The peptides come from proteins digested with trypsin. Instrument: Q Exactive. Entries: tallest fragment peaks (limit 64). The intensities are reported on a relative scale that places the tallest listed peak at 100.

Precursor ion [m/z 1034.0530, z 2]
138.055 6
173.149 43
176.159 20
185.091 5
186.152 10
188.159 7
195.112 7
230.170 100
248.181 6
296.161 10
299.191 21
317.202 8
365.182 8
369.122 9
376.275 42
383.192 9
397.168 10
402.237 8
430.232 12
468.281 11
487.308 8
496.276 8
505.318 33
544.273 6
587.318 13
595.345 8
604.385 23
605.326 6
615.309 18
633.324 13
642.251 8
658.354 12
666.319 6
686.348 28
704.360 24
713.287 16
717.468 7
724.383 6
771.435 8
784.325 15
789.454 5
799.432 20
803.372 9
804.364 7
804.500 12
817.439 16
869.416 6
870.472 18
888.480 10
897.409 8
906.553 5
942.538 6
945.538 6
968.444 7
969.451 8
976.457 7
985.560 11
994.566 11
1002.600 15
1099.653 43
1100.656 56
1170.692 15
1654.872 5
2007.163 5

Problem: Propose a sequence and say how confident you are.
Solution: (+229.16)-S(+79.97)MGGAAIAPPTSLVEK(+229.16) [99%]

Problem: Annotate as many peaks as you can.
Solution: 195.112 int(PP), 230.170 whole tag, 296.161 int(PPT), 376.275 y1, 383.192 int(PPTS), 397.168 b1, 430.232 b2-98, 487.308 y2-18, 496.276 int(PPTSL), 505.318 y2, 544.273 b4-98, 595.345 int(PPTSLV), 604.385 y3, 615.309 b5-98, 642.251 b4, 686.348 b6-98, 713.287 b5, 717.468 y4, 784.325 b6, 799.432 b7-98, 804.500 y5, 869.416 a7, 870.472 b8-98, 897.409 b7, 968.444 b8, 969.451 b8 isotope, 1002.600 y7, 1099.653 y8, 1100.656 y8 isotope, 1170.692 y9